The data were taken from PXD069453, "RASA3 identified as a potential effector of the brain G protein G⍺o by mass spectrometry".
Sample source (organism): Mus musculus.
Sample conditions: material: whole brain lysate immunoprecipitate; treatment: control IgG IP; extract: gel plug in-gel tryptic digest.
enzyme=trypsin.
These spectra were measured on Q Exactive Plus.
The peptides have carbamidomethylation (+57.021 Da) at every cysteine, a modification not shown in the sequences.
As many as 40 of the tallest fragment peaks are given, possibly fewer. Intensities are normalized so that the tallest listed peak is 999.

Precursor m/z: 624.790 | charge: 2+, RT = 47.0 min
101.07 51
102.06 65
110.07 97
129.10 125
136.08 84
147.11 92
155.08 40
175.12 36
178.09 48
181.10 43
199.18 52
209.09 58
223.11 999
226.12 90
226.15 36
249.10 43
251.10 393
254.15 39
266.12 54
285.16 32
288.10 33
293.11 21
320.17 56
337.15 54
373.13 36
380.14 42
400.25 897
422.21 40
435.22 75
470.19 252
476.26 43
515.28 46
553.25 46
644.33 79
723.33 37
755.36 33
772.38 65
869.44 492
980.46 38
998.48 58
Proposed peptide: SYEPQEDPGVK
Chance of being right: 0.99
Modifications: none | Formula: C54H81N13O21 | Calculated mass: 1247.5670 Da | Backbone bonds with an ion: 7 of 10 | Observed mass: 1247.565 Da | Order not shown by the fragments: S1-Y2, P8-V10
Matched peaks:
101.07  imm. Q
102.06  imm. E
129.10  y1-H2O+
136.08  imm. Y
147.11  y1+
155.08  internal-PG
223.11  a2+
226.12  internal-PQ
251.10  b2+
254.15  internal-PGV
293.11  internal-YE
373.13  internal-QED
380.14  b3+
400.25  y4+
435.22  y8++
470.19  internal-PQED
515.28  y5+
644.33  y6+
755.36  y7-NH3+
772.38  y7+
869.44  y8+
980.46  y9-H2O+
998.48  y9+